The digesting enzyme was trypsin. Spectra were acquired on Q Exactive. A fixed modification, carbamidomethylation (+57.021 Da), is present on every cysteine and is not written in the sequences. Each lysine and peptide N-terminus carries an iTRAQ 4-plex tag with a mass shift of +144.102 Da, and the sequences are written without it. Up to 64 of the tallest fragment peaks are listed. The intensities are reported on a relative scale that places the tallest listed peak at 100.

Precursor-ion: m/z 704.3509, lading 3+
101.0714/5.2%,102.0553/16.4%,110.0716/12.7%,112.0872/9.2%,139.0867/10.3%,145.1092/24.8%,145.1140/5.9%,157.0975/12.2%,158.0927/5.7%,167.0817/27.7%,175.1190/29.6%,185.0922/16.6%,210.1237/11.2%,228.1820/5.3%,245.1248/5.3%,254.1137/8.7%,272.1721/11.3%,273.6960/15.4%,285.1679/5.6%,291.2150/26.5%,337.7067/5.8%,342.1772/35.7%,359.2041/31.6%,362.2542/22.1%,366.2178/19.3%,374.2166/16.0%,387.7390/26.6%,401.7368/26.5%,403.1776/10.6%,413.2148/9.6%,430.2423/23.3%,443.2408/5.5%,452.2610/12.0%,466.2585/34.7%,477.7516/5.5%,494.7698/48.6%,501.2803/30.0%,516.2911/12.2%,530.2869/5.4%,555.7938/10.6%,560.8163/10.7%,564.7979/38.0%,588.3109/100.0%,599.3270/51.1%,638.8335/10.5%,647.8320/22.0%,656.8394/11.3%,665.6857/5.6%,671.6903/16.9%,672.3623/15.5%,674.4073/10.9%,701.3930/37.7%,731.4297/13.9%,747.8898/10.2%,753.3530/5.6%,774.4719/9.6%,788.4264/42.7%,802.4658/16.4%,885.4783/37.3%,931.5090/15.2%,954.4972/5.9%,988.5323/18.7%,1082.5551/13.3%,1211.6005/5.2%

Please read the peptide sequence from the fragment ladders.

From precursor m/z 704.3509 and charge 3+, the neutral mass comes to 2110.031 Da.

Reading the y ions from the C-terminus, with water plus a proton (19.018) as the start:
y1 175.1190: +156.1012 = R
y3 359.2041: +184.0851 = a gap that could be P + S
y4 430.2423: +71.0382 = A
y5 501.2803: +71.0380 = A
y6 588.3109: +87.0306 = S
y7 701.3930: +113.0821 = L/I
y8 788.4264: +87.0334 = S
y9 885.4783: +97.0519 = P
From: last y ion; to: whole peptide (MH+); difference: 1225.56 = a stretch of undetermined residues

We read the b series from the N-terminus, starting from a proton (1.007):
b 674.4073: +673.4000 = a stretch of undetermined residues
b 731.4297: +57.0224 = G
b 802.4658: +71.0361 = A
b 931.5090: +129.0432 = E
b 988.5323: +57.0233 = G

Joining the ladders at b 988.5323 and y 885.4783: 238.03 = a stretch of undetermined residues

So far the sequence reads <673.4000>GAEG<238.03>PSLSAA<184.0851>R, with masses in place of the unread parts. I and L are not distinguished.

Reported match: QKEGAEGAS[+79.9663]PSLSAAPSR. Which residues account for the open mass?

[+144.1021]-QK[+144.1021]E weighs 673.400, for the gap of 673.4000.
AS[+79.9663] weighs 238.035, for the gap of 238.03.
PS weighs 184.085, for the gap of 184.0851.
Its calculated mass is 2110.030 Da, and the precursor gives 2110.031.

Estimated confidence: 99%
Fragment annotation: 101.0714 -> imm(Q), 102.0553 -> imm(E), 112.0872 -> imm(R-NH3), 145.1092 -> tag ion, 157.0975 -> internal PS-CO, 158.0927 -> y1-NH3, 167.0817 -> internal PS-H2O, 175.1190 -> y1, 185.0922 -> internal PS, 245.1248 -> y2-NH3, 337.7067 -> b3++, 342.1772 -> y3-NH3, 359.2041 -> y3, 366.2178 -> b4++, 401.7368 -> b5++, 413.2148 -> y4-NH3, 430.2423 -> y4, 443.2408 -> y9++, 466.2585 -> b6++, 477.7516 -> y10-H3PO4++, 494.7698 -> b7++, 501.2803 -> y5, 530.2869 -> b8++, 564.7979 -> b9-H3PO4++, 588.3109 -> y6, 656.8394 -> b11-H3PO4++, 671.6903 -> parent-H3PO4+++, 674.4073 -> b3, 701.3930 -> y7, 731.4297 -> b4, 774.4719 -> a5, 788.4264 -> y8, 802.4658 -> b5, 885.4783 -> y9, 931.5090 -> b6, 954.4972 -> y10-H3PO4, 988.5323 -> b7, 1082.5551 -> y12-H3PO4, 1211.6005 -> y13-H3PO4